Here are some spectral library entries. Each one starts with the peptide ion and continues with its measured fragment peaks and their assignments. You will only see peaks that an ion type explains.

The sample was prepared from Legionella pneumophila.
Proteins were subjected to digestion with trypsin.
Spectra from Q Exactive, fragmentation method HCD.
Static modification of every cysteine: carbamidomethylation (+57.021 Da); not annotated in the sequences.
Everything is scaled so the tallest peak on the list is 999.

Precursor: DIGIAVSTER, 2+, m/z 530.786
143.118 180 internal IG-CO
157.134 827 internal IA-CO
171.113 74 internal IG
175.119 136 y1+
185.128 210 internal IA
201.123 999 a2+
229.118 386 b2+
242.150 57 internal GIA
286.140 458 b3+
371.229 72 a4+
399.223 43 b4+
405.209 46 y3+
492.241 231 y4+
591.309 291 y5+
662.347 898 y6+
775.430 87 y7+
832.452 794 y8+
Confidence: secure, 99%

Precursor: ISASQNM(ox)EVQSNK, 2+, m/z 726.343
101.071 139 immonium Q
129.102 505 y1-H2O+
130.086 115 y1-NH3+
131.082 127 internal SA-CO
147.113 340 y1+
159.076 239 internal SA
173.128 289 a2+
183.113 618 b2-H2O+
201.123 408 b2+
216.098 289 internal SQ
244.129 89 y2-NH3+
254.150 557 b3-H2O+
261.156 283 y2+
272.160 110 b3+
341.182 102 b4-H2O+
348.188 999 y3+
458.236 198 y4-H2O+
459.220 337 y4-NH3+
476.246 763 y4+
575.315 298 y5+
590.767 137 y10++
704.357 384 y6+
787.394 99 y7-CH4SO+
851.393 301 y7+
901.438 312 y8-CH4SO+
948.407 110 y8-NH3+
965.436 807 y8+
1076.469 168 y9-NH3+
1093.494 197 y9+
1116.527 127 y10-CH4SO+
1180.526 474 y10+
1187.566 123 y11-CH4SO+
1251.563 195 y11+
1338.595 194 y12+
Confidence: secure, 99%

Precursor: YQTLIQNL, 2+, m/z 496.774
101.071 643 immonium Q
132.102 586 y1+
136.076 680 immonium Y
228.134 518 y2-H2O+
229.118 999 y2-NH3+
246.145 475 y2+
292.129 934 b2+
356.192 285 y3-H2O+
357.177 260 y3-NH3+
375.166 838 b3-H2O+
393.176 632 b3+
488.250 891 b4-H2O+
506.261 555 b4+
619.345 245 b5+
Confidence: secure, 99%

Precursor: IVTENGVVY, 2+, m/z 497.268
102.056 38 immonium E
136.076 518 immonium Y
182.082 999 y1+
185.165 145 a2+
213.160 92 b2+
231.098 55 internal TE
271.140 126 internal NGV
281.150 261 y2+
345.141 52 internal TEN
402.162 69 internal TENG
596.305 104 b6-H2O+
597.288 92 b6-NH3+
614.316 139 b6+
695.374 61 b7-H2O+
696.355 40 b7-NH3+
713.384 39 b7+
Confidence: secure, 98%

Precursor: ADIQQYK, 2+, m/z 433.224
101.071 201 immonium Q
129.102 559 y1-H2O+
130.086 369 y1-NH3+
136.076 355 immonium Y
147.113 592 y1+
159.076 629 a2+
187.071 622 b2+
242.150 358 internal IQ
257.124 161 internal QQ
310.176 409 y2+
340.192 141 y5++
370.208 190 internal IQQ
420.224 299 y3-H2O+
421.208 436 y3-NH3+
438.235 370 y3+
548.283 524 y4-H2O+
549.266 963 y4-NH3+
566.293 729 y4+
679.377 999 y5+
794.404 632 y6+
Confidence: secure, 99%

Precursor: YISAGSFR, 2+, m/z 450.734
120.081 62 immonium F
131.082 15 internal SA-CO
136.076 689 immonium Y
158.093 15 y1-NH3+
159.077 17 internal SA
175.119 65 y1+
201.124 28 internal IS
249.160 644 a2+
277.155 83 b2+
305.161 32 y2-NH3+
364.187 13 b3+
409.221 13 y3+
466.242 90 y4+
537.279 81 y5+
606.301 24 y6-H2O+
607.283 27 y6-NH3+
624.311 999 y6+
737.396 77 y7+
Confidence: secure, 99%